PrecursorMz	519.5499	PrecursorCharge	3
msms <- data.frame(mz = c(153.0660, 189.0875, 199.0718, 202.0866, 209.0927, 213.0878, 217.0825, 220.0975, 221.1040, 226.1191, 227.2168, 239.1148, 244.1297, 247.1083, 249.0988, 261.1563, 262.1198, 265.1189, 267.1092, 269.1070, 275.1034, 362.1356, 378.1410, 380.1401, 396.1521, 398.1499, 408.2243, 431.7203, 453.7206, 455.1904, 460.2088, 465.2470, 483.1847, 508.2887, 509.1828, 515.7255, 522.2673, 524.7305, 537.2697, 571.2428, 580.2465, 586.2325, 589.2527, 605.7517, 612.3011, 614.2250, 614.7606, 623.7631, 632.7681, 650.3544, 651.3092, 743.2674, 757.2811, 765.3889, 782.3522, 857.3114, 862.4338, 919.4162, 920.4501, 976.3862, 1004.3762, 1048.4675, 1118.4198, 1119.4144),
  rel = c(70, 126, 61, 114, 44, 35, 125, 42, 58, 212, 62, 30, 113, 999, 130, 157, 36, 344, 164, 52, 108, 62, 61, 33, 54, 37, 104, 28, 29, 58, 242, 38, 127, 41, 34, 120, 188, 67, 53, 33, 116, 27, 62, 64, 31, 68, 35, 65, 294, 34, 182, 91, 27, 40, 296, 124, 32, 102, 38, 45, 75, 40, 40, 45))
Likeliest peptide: EYSEEHMEGGFNK (prob. 0.99)
Molecular formula: C66H93N17O25S
Intensity explained: 58%
Backbone bonds with an ion: 10 of 12
Protein match: Thyroid hormone receptor-associated protein 3b isoform X1 (thrap3b, A0AB32TCL0)
Position in protein: 712-724
Protein's organism: Danio rerio
Order not shown by the fragments: E1-Y2, N12-K13
Ion assignments:
a2 265.1189
y7 782.3522
y11++ 632.7681
y8++ 460.2088
y5 522.2673
y6 651.3092
internal EH 267.1092
y2 261.1563
internal EH-H2O 249.0988
internal SEEH 483.1847
internal SE-CO 189.0875
internal SE 217.0825
y9-H2O++ 515.7255
y10-H2O++ 580.2465
y2-NH3 244.1297
b2-H2O 275.1034
y3 408.2243
y8 919.4162
y9++ 524.7305
y11-H2O++ 623.7631
y10++ 589.2527
b3-H2O 362.1356
internal SE-H2O 199.0718
internal EEH-H2O 378.1410
internal EEH 396.1521
internal HM 269.1070
y4 465.2470
internal EHM 398.1499
internal FN 262.1198
internal EHM-H2O 380.1401
internal EH-CO 239.1148
b6-H2O 757.2811

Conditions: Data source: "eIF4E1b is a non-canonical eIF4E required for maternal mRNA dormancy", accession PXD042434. Origin (species): Danio rerio. Protease for the digest: trypsin. The technique used to fragment the peptides was HCD.